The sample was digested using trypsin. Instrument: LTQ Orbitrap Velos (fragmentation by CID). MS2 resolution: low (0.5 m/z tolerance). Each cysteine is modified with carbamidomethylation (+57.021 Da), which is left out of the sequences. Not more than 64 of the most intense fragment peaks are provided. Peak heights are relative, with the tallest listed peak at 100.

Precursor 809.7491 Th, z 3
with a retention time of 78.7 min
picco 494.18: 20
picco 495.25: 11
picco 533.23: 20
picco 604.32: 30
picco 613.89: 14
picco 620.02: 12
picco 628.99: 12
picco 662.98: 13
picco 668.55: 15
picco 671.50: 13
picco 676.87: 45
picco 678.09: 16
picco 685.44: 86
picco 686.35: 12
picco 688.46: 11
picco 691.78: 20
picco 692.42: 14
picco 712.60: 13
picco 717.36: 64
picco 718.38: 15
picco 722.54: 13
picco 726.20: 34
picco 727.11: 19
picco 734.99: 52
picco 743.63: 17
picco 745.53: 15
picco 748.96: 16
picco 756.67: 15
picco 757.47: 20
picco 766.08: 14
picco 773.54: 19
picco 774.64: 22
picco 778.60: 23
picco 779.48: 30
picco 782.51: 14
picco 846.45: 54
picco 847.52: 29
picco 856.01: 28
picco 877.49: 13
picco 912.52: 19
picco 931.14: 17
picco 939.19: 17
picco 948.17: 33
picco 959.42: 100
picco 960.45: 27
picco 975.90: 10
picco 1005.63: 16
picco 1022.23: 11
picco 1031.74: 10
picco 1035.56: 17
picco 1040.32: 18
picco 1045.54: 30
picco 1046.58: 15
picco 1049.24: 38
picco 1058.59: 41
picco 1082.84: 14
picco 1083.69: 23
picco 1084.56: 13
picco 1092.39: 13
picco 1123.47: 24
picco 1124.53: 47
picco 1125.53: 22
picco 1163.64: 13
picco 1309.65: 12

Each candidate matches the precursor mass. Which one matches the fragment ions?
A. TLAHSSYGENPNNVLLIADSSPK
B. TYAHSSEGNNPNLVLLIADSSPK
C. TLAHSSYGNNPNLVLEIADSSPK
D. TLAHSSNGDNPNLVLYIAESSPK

C, i.e. TLAHSSYGNNPNLVLEIADSSPK. Matched b and y ions by option: 11 for A, 11 for B, 20 for C and 6 for D.

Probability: 90%
Interpreted peaks:
| m/z | ion |
|---|---|
| 533.23 | y5 |
| 604.32 | y6 |
| 628.99 | b12 2+ |
| 685.44 | b13 2+ |
| 717.36 | y7 |
| 718.38 | y7 13C |
| 734.99 | b14 2+ |
| 748.96 | y14 2+ |
| 846.45 | y8 |
| 847.52 | y8 13C |
| 856.01 | b16 2+ |
| 912.52 | b17 2+ |
| 939.19 | b18-H2O 2+ |
| 948.17 | b18 2+ |
| 959.42 | y9 or y18 2+ |
| 1005.63 | b19 2+ |
| 1045.54 | b10 |
| 1046.58 | b10 13C |
| 1049.24 | b20 2+ |
| 1058.59 | y10 |
| 1083.69 | b21-H2O 2+ |
| 1124.53 | b11-H2O |
| 1125.53 | b11-H2O 13C |
| 1163.64 | y22 2+ |